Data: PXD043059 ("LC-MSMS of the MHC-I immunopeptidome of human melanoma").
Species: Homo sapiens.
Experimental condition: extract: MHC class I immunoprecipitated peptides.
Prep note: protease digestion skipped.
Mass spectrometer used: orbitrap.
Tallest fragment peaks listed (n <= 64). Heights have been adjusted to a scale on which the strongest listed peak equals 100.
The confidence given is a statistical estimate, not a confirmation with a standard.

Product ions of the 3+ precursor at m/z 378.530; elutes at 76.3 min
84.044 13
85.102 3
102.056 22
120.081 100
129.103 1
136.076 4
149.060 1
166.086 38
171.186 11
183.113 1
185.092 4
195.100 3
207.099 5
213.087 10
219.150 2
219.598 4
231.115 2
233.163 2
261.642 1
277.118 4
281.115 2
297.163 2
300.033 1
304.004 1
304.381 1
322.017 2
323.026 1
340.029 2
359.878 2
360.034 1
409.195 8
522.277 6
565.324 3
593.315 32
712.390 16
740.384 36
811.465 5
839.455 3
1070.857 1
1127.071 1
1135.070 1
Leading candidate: RHDIAFVEF
ID confidence: confident
PTMs: none
Formula: C53H76N14O14
Explained intensity: 79%
Backbone bonds with an ion: 6 of 8
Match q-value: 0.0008
Measured neutral mass: 1132.568 Da
Residues whose order the peaks leave open: R1-D3
Peak labels: immonium E-H2O at 84.044 | immonium E at 102.056 | immonium F at 120.081 | y1 at 166.086 | b4²⁺ at 261.642 | y2-H2O at 277.118 | b5²⁺ at 297.163 | b3 at 409.195 | b4 at 522.277 | a5 at 565.324 | b5 at 593.315 | a6 at 712.390 | b6 at 740.384 | b7 at 839.455